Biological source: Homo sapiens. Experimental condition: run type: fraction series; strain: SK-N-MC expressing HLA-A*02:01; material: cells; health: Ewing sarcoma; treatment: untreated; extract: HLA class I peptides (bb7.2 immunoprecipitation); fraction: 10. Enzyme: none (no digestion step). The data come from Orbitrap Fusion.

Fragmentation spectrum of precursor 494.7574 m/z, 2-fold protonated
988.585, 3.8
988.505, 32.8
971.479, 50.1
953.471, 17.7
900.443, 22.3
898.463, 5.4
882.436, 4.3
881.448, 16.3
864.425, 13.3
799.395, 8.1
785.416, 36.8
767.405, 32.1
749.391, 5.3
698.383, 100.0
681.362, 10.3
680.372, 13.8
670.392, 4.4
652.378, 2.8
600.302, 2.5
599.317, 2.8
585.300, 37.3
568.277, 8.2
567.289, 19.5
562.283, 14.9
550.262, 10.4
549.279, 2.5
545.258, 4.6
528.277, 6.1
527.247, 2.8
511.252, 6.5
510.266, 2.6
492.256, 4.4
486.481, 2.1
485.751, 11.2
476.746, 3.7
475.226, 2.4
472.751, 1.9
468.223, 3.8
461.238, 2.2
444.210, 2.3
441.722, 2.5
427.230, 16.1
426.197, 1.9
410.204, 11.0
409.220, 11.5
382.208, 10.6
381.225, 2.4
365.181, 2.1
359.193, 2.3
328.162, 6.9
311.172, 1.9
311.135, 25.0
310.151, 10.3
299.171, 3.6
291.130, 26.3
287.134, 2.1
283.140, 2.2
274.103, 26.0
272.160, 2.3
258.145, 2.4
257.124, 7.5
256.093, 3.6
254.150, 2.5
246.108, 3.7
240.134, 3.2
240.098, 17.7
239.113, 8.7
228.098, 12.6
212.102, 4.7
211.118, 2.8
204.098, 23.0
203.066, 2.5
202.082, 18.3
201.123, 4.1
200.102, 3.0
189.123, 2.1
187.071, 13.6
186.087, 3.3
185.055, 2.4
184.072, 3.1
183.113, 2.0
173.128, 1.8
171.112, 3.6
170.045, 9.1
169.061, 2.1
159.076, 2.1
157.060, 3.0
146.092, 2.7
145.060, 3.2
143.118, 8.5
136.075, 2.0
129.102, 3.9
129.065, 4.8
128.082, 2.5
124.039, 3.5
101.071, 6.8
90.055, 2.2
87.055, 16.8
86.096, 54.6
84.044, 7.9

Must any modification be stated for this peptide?
No modification to report.

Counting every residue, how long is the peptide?
It contains 10 residues.

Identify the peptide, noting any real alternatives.
QQAVTGISNA
P(correct): 99%
Other possibilities: nothing close

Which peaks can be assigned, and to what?
immonium Q-NH3 at 84.044; immonium L/I at 86.096; immonium N at 87.055; y1 at 90.055; a1 at 101.071; int AV-CO at 143.118; int TG at 159.076; int AV at 171.112; int VT-CO at 173.128; int VT-H2O at 183.113; int SN-H2O at 184.072; y2-H2O at 186.087; y2-NH3 at 187.071; int QA at 200.102; int VT at 201.123; int SN at 202.082; y2 at 204.098; b2-H2O at 239.113; b2-NH3 at 240.098; int VTG-H2O at 240.134; int AVT-H2O at 254.150; b2 at 257.124; int VTG at 258.145; int AVT at 272.160; y3-NH3 at 274.103; y3 at 291.130; int QAV at 299.171; b3-H2O at 310.151; b3-NH3 at 311.135; b3 at 328.162; int TGIS at 359.193; b4-H2O at 409.220; b4-NH3 at 410.204; b4 at 427.230; y5-NH3 at 444.210; y5 at 461.238; precursor-H2O 2+ at 485.751; b5-H2O at 510.266; b5-NH3 at 511.252; b5 at 528.277; y6-NH3 at 545.258; y6 at 562.283; b6-H2O at 567.289; b6-NH3 at 568.277; b6 at 585.300; a7 at 670.392; b7-H2O at 680.372; b7-NH3 at 681.362; b7 at 698.383; b8-H2O at 767.405; b8 at 785.416; b9-H2O at 881.448; b9-NH3 at 882.436; precursor at 988.505

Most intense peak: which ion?
What appears at m/z 698.383 is b7, namely the first 7 residues (QQAVTGI), charge 1+.

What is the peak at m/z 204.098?
Peak at m/z 204.098, assigned y2: the last 2 residues (NA), charge 1+.